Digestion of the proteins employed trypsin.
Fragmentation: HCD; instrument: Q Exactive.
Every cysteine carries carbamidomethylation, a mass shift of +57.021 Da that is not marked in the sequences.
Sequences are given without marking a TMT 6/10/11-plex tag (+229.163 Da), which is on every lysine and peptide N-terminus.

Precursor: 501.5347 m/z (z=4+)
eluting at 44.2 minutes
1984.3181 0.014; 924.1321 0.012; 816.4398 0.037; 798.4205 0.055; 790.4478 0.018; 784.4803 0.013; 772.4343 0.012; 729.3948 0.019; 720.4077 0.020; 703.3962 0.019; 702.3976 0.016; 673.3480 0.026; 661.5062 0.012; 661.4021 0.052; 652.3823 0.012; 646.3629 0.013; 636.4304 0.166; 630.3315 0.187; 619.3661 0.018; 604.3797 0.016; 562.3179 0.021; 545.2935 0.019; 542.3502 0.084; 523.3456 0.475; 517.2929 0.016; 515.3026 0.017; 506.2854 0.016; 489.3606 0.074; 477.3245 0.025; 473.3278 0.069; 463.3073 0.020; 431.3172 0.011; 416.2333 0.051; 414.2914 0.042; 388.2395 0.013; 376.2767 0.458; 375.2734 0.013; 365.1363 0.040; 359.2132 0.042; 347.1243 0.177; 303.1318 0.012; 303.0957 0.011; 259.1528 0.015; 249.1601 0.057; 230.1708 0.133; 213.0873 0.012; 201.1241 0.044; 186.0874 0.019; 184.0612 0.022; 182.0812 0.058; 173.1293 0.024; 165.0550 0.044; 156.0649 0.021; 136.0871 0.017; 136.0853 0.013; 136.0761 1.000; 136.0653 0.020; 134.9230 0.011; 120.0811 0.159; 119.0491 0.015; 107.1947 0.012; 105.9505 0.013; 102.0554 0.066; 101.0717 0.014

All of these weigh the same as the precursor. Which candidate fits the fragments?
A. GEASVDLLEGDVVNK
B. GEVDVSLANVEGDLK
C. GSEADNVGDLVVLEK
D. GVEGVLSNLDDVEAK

Answer: B
Matched b and y ions by option: 2 for A, 10 for B, 1 for C and 4 for D.

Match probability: 98%
Fragment annotation: [(102.0554, "imm(E)"), (230.1708, "whole tag"), (376.2767, "y1"), (388.2395, "a2"), (416.2333, "b2"), (489.3606, "y2"), (515.3026, "b3"), (604.3797, "y3"), (630.3315, "b4"), (661.4021, "y4"), (729.3948, "b5"), (772.4343, "y5-H2O"), (790.4478, "y5"), (798.4205, "b6-H2O"), (816.4398, "b6")]